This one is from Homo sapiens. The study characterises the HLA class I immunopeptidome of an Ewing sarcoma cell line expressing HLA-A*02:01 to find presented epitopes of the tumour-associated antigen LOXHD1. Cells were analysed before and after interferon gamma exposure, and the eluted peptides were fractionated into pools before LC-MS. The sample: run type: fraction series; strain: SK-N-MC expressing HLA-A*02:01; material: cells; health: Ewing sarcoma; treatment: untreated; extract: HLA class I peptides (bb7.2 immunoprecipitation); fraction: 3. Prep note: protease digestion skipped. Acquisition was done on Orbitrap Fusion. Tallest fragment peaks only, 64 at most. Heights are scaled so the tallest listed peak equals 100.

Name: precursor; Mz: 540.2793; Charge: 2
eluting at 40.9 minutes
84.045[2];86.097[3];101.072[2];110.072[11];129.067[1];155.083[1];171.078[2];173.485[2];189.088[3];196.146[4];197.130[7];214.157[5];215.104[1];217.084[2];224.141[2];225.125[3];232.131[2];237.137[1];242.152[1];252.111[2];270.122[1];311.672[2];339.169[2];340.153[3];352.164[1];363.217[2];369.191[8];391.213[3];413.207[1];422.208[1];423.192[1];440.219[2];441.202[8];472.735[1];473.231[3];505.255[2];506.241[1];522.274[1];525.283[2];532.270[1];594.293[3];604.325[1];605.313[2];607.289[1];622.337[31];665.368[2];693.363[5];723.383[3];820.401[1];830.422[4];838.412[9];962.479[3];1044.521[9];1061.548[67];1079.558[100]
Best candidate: QLDTPGVHNV (prob. 99%)
Formula: C46H74N14O16; Theoretical neutral mass: 1078.5407 Da; Bonds covered: 7 of 9; Protein's organism: Homo sapiens
What each peak is:
  1079.558 prec
  622.337 y6
  110.072 imm(H)
  838.412 y8
  441.202 b4-NH3
  369.191 y3
  214.157 a2
  693.363 b7-H2O
  830.422 b8-H2O
  723.383 y7
  86.097 imm(L/I)
  391.213 int. PGVH
  962.479 b9
  473.231 b9-NH3²⁺
  225.125 b2-NH3
  594.293 b6-H2O
  340.153 b3-NH3
  84.045 imm(Q-NH3)
  311.672 y6²⁺
  525.283 y5
  440.219 b4-H2O
  339.169 b3-H2O
  605.313 y6-NH3
  224.141 b2-H2O
  101.072 a1
  505.255 int. PGVHN
  232.131 y2
  242.152 b2
  820.401 y8-H2O
  472.735 b9-H2O²⁺
  352.164 y3-NH3
  215.104 y2-NH3